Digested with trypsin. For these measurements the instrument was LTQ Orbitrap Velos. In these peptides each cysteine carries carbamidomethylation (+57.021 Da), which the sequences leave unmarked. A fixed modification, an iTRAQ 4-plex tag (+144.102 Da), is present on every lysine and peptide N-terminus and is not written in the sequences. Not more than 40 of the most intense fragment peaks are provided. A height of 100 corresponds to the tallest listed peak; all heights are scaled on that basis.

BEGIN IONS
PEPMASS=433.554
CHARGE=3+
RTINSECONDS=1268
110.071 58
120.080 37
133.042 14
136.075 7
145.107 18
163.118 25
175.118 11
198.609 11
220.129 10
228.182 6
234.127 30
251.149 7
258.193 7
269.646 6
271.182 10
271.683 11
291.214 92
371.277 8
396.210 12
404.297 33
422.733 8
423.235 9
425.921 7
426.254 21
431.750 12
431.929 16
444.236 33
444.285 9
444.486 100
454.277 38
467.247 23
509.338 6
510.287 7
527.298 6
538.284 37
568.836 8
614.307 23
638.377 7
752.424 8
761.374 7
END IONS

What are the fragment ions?
291.214 y(1) +K | 454.277 y(2) +Y | 614.307 y(3) +C | 761.374 y(4) +F | 396.210 b(2) +HN | 198.609 b(2)(2+) | 467.247 b(3) +A | 234.127 b(3)(2+) | 538.284 b(4) +A | 269.646 b(4)(2+) | 510.287 a(4) | 110.071 immonium H | 120.080 immonium F | 133.042 immonium C(cam) | 136.075 immonium Y

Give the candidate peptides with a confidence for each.
1. HNAAFCYK (prob. 0.99)

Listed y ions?
y1, y2, y3 and y4.

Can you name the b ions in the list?
b2, b3 and b4.